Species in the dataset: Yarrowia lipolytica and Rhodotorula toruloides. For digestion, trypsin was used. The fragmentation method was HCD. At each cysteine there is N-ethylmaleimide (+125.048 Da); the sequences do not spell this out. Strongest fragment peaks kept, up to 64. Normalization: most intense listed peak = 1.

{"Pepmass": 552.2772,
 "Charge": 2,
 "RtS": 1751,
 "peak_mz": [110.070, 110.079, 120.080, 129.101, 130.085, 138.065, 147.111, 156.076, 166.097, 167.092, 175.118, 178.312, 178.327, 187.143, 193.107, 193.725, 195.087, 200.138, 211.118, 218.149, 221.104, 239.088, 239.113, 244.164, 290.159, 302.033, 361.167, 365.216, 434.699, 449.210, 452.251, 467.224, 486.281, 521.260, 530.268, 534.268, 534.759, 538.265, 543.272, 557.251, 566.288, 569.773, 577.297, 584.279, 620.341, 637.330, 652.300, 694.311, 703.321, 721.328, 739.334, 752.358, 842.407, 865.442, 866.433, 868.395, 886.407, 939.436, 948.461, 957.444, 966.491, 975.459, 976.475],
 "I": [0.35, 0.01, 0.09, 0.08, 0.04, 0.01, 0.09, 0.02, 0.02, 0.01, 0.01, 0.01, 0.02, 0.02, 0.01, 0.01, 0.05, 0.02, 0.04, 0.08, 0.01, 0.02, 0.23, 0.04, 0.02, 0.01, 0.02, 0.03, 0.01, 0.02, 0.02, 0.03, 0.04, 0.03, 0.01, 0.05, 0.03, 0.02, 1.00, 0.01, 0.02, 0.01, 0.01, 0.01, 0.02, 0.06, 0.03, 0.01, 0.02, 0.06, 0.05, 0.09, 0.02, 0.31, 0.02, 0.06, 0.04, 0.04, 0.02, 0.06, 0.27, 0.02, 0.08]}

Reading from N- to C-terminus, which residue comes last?
Lysine, written K.

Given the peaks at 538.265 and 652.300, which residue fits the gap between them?
Here the gap is 114.035, a match for asparagine (N) with its residue mass of 114.043.

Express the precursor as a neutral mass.
First m/z − 1.00728, then × 2: 1102.540 Da.

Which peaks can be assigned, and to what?
147.111 y1 | 218.149 y2 | 365.216 y3 | 452.251 y4 | 566.288 y5 | 637.330 y6 | 752.358 y7 | 865.442 y8 | 966.491 y9 | 239.113 b2 | 467.224 b4 | 538.265 b5 | 652.300 b6 | 739.334 b7 | 886.407 b8 | 957.444 b9 | 129.101 y1-H2O | 130.085 y1-NH3 | 200.138 y2-H2O | 948.461 y9-H2O | 221.104 b2-H2O | 449.210 b4-H2O | 721.328 b7-H2O | 361.167 b7-H2O 2+ | 868.395 b8-H2O | 434.699 b8-H2O 2+ | 939.436 b9-H2O | 211.118 a2 | 543.272 parent-H2O 2+ | 110.070 imm. H | 120.080 imm. F

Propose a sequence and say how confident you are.
- HTLDANSFAK: 0.99

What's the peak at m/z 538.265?
The ion b5 gives the peak at m/z 538.265; it corresponds to the first 5 residues (HTLDA), charge 1+.